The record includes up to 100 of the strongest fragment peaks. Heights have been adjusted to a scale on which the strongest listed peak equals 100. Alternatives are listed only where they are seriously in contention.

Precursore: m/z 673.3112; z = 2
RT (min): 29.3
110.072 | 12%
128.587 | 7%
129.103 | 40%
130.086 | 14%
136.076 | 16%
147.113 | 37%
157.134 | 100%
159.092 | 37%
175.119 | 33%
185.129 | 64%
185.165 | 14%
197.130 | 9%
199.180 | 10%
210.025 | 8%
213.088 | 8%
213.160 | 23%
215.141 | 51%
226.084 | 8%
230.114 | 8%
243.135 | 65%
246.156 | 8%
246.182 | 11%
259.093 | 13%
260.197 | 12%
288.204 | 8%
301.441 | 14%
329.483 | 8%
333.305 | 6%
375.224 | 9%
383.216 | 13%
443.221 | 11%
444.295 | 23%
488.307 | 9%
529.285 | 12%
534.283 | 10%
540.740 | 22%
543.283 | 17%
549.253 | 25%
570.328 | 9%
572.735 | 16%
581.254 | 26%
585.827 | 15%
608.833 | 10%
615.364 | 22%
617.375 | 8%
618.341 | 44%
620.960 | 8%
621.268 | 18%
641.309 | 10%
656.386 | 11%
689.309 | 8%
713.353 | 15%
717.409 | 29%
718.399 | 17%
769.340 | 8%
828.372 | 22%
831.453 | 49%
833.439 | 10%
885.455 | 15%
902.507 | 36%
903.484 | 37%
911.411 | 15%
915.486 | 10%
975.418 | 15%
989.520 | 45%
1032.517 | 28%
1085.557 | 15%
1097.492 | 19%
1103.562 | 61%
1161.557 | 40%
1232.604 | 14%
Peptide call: AIWM(+15.99)DC(+57.02)GIHAR
ID confidence: 99%
Runners-up: nothing close
Formula: C57H88N18O16S2
Monoisotopic mass: 1344.6067 Da
Precursor error: +0.8 ppm
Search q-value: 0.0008
Protein: Carboxypeptidase O (cpo, B8JLQ9)
Protein positions: 85-95
Species: Danio rerio
Residues whose order the peaks leave open: A1-I2, C6-I8
Peak annotations: 157.134 a2, 185.129 b2, 159.092 immonium W, 175.119 y1, 581.254 y9^2, 549.253 y9-CH4SO^2, 828.372 y7, 1097.492 y9-CH4SO, 572.735 y9-NH3^2, 713.353 y6, 975.418 y8, 383.216 y3, 110.072 immonium H, 641.309 precursor-CH4SO^2, 246.156 y2

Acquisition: The sample was taken from Danio rerio. Recorded for this sample: material: gastrointestinal tract. The protein sample was treated with trypsin for digestion. Data were collected with HCD fragmentation on Q Exactive HF.